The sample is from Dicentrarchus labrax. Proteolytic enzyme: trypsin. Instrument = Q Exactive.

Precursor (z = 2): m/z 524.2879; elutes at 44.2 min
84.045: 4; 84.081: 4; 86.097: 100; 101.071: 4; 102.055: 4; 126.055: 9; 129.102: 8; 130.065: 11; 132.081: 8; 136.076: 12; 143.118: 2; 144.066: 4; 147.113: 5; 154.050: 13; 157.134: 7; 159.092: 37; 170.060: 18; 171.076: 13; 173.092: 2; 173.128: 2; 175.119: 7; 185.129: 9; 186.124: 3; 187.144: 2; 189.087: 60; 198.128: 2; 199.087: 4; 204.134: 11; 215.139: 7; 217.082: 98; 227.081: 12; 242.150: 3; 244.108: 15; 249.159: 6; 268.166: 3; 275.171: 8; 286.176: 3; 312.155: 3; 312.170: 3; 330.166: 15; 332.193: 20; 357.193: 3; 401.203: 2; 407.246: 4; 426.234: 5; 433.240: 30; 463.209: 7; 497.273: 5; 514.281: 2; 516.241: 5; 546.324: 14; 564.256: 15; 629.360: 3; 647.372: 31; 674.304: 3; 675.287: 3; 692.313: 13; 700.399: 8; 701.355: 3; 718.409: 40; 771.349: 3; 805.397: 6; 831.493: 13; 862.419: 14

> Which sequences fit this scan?
SEIATLTGAGK
Estimated confidence: firm

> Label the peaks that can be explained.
[(86.10, "immonium L/I"), (217.08, "b(2)"), (189.09, "a(2)"), (718.41, "y(8)"), (647.37, "y(7)"), (433.24, "y(5)"), (332.19, "y(4)"), (330.17, "b(3)"), (546.32, "y(6)"), (831.49, "y(9)"), (204.13, "y(2)"), (185.13, "int. IA"), (700.40, "y(8)-H2O"), (129.10, "y(1)-H2O"), (275.17, "y(3)"), (157.13, "int. IA-CO"), (215.14, "int. TL"), (147.11, "y(1)"), (102.06, "immonium E"), (84.08, "immonium K-NH3"), (84.05, "immonium E-H2O"), (407.25, "y(9)-H2O++"), (268.17, "int. IAT-H2O"), (186.12, "y(2)-H2O"), (286.18, "int. IAT"), (629.36, "y(7)-H2O"), (312.16, "b(3)-H2O"), (173.09, "int. AT"), (187.14, "int. TL-CO"), (401.20, "b(4)")]
Likely interfering peptide: WGLQTC[Carbamidomethyl]QR (2+), giving y(1) 175.12, b(2) 244.11, b(3) 357.19, y(3) 463.21, y(4) 564.26, y(5) 692.31, y(6) 805.40, y(7) 862.42